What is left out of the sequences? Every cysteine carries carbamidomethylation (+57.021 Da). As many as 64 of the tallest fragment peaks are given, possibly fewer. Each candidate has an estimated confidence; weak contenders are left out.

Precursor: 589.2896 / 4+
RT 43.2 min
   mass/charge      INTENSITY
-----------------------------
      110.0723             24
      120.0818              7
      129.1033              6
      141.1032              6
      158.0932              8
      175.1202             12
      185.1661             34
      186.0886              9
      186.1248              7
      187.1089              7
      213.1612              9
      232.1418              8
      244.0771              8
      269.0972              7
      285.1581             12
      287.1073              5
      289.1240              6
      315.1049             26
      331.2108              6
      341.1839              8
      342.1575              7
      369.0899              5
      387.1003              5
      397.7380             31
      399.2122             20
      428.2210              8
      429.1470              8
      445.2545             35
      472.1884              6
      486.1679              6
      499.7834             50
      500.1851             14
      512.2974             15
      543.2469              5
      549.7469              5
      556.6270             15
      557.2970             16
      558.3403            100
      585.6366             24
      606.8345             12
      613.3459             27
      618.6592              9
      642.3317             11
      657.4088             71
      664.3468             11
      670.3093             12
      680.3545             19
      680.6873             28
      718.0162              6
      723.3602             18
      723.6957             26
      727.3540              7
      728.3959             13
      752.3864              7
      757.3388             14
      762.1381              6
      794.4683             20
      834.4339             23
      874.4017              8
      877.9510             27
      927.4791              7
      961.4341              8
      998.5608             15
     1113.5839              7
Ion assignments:
- y1, 175.1202
- y2, 232.1418
- y3, 331.2108
- y4, 445.2545
- y5, 558.3403
- y6, 657.4088
- y7, 794.4683
- y7²⁺, 397.7380
- y9, 998.5608
- y9²⁺, 499.7834
- y10, 1113.5839
- y10²⁺, 557.2970
- y11²⁺, 606.8345
- y12²⁺, 664.3468
- y13²⁺, 728.3959
- y15²⁺, 834.4339
- y15³⁺, 556.6270
- y16²⁺, 877.9510
- y16³⁺, 585.6366
- y17²⁺, 927.4791
- y17³⁺, 618.6592
- y19³⁺, 680.3545
- b20³⁺, 727.3540
- y1-NH3, 158.0932
- internal VI-CO, 185.1661
- internal NA, 186.0886
- internal VS, 187.1089
- internal VI, 213.1612
- internal NAV, 285.1581
- internal PDK, 341.1839
- internal GFH, 342.1575
- internal PDKDVD, 670.3093
- immonium H, 110.0723
- immonium F, 120.0818
- y19³⁺ isotope, 680.6873
What it could be:
  (ac)-ICNAVSPDKDVDGFHVINVGR, 0.90
Molecular formula: C101H160N30O33S
Calculated monoisotopic mass: 2353.1485 Da
Precursor mass error: -8.1 ppm
Matched intensity: 70%
Bond coverage: 16 of 20
Organism: Homo sapiens
Order not fixed by the main ion series: I1-C2, N3-A4, P7-D8, G13-F14

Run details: The sample analysed here came from Homo sapiens. The peptides result from digestion with trypsin. Dissociation method: HCD.